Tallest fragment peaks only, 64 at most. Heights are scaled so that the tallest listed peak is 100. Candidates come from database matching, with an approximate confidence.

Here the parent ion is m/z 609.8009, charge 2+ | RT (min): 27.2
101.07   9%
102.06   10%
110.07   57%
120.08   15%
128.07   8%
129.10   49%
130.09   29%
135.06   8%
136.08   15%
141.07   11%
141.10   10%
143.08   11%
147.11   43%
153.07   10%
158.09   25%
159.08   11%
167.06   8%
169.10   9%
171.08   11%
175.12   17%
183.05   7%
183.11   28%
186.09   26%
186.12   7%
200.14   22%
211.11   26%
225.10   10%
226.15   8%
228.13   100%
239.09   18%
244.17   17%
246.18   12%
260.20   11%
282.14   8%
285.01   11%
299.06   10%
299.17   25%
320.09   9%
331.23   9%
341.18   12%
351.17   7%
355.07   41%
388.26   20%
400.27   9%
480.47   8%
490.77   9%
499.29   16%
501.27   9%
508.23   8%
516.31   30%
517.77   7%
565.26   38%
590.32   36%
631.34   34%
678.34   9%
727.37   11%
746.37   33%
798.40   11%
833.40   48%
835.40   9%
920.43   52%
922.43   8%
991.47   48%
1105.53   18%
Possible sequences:
1. INASSN[Deamidated]DQGALK 0.99
Molecular formula: C49H83N15O21 | Theoretical neutral mass: 1217.5888 Da | Error: -1.3 ppm | Share of listed intensity explained: 54% | Bonds covered: 10 of 11 | Source protein: U3 small nucleolar ribonucleoprotein protein MPP10 (Dmel\CG13097, Q9VLK1) | Organism: Drosophila melanogaster | Order not shown by the fragments: I1-N2
Assigned peaks: 101.07: Imm-Q, 129.10: y1-H2O, 130.09: y1-NH3, 141.07: int AS-H2O, 147.11: y1, 158.09: int NA-CO, 159.08: int AS, 186.09: int NA, 200.14: a2, 211.11: b2-NH3, 228.13: b2, 260.20: y2, 282.14: b3-NH3, 299.17: b3, 331.23: y3, 388.26: y4, 499.29: y5-NH3, 516.31: y5, 631.34: y6, 746.37: y7, 833.40: y8, 920.43: y9, 991.47: y10

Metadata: The biological material was derived from Drosophila melanogaster. The proteins underwent trypsin digestion. Mass spectrometer: Q Exactive. Fragmentation method: HCD.